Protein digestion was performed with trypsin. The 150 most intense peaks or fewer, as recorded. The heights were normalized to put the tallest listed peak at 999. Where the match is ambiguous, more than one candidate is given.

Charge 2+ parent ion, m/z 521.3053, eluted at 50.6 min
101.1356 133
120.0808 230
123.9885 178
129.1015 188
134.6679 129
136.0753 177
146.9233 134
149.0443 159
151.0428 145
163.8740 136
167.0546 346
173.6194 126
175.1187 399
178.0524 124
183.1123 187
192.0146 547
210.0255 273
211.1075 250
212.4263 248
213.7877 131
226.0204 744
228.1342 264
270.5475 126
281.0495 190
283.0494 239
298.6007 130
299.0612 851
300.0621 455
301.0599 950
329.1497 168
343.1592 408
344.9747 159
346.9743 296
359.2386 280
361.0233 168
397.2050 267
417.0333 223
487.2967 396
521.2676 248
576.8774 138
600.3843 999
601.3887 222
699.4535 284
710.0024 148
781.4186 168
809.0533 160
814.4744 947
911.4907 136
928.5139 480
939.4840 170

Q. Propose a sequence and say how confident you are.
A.
  LNDVLQAIR [0.99]

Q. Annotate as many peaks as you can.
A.
175.1187: y1
359.2386: y3
487.2967: y4
600.3843: y5
699.4535: y6
814.4744: y7
928.5139: y8
228.1342: b2
343.1592: b3
911.4907: y8-NH3
211.1075: b2-NH3
601.3887: y5+i

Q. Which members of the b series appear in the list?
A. b2 and b3.

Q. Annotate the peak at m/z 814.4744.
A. The signal at m/z 814.4744 is annotated y7: the last 7 residues (DVLQAIR), charge 1+.